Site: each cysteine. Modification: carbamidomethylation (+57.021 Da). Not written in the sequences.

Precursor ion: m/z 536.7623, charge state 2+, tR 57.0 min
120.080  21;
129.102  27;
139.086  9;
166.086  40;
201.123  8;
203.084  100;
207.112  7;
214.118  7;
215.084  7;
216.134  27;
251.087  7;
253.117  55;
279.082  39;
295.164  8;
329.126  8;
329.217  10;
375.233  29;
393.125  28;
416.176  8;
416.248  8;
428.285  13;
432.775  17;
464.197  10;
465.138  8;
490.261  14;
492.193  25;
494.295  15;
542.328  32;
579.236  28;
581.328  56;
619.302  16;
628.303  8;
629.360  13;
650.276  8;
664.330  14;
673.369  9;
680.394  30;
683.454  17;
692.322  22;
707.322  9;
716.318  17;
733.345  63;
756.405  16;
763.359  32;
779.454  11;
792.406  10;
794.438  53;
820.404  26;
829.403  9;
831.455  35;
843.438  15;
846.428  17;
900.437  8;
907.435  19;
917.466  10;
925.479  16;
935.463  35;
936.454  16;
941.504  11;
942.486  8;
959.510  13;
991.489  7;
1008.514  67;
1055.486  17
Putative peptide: M[Oxidation]MNVSKISF
How sure: highly likely, 90%
Lower-ranked matches: MM[Oxidation]NVSKISF [less likely, 5%]
Modifications: oxidation on M1; Elemental formula: C46H77N11O14S2; Error: +0.7 ppm; Explained intensity: 40%; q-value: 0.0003; Measured neutral mass: 1071.510 Da; Order not shown by the fragments: none
Ions assigned, taking the likeliest candidate: 120.080: immonium F | 166.086: y1 | 215.084: b2-CH4SO | 251.087: a2 | 253.117: y2 | 279.082: b2 | 329.126: b3-CH4SO | 329.217: internal SKI | 393.125: b3 | 416.248: internal SKIS | 428.285: internal VSKI | 464.197: a4 | 492.193: b4 | 494.295: y4 | 581.328: y5 | 680.394: y6 | 707.322: b6 | 756.405: b7-CH4SO | 792.406: a7 | 794.438: y7 | 820.404: b7 | 843.438: b8-CH4SO | 907.435: b8 | 925.479: y8

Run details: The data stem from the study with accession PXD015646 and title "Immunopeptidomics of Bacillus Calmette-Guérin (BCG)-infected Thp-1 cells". Conditions of this sample: organism: Homo sapiens infected with Mycobacterium bovis BCG; strain: THP-1; material: macrophage-like cells (PMA-differentiated); treatment: infection with BCG-GFP; extract: HLA class I-bound peptides (W6/32 immunoprecipitation); fraction: pooled odd HPLC fractions. Enzyme field: none; sample not digested. The measurements were made on Orbitrap Fusion Lumos.